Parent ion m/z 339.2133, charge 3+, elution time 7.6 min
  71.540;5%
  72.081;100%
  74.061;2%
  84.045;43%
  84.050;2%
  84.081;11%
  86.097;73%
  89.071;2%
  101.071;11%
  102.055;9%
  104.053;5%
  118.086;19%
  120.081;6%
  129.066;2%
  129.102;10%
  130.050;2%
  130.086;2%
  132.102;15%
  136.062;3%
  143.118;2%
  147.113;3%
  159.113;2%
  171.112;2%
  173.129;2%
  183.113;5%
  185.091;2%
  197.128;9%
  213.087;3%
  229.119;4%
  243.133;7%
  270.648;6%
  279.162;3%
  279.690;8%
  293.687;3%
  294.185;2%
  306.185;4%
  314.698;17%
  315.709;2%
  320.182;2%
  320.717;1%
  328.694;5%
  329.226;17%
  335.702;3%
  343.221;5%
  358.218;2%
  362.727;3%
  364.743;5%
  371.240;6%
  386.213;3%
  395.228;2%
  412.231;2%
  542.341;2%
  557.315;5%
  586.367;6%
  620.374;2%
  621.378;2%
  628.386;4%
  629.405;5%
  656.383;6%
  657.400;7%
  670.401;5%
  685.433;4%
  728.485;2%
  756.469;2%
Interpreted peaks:
132.102,y1+
586.367,b5+
293.687,b5++
685.433,b6+
343.221,b6++
756.469,b7+
243.133,y2-NH3+
143.118,internal VA-CO
171.112,internal VA
72.081,Imm-V
74.061,Imm-T
84.045,Imm-Q-NH3
84.081,Imm-K-NH3
86.097,Imm-L/I
101.071,Imm-Q
Putative IDs: {"KRTTVVAQL": 0.90}
Formula: C44H82N14O13 | Calculated monoisotopic mass: 1014.6186 Da | Intensity explained: 56% | Bonds covered: 4 of 8 | Protein's organism: Homo sapiens

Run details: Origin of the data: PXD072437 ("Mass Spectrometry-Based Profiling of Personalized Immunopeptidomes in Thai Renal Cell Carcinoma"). The biological source of the sample is Homo sapiens. The sample: material: kidney tumour tissue; clinical group: renal cell carcinoma; extract: HLA class I immunopeptides (W6/32 immunoprecipitation); fraction: 1. Digestion: none; peptides measured without protease treatment. Spectrometer: Q Exactive HF.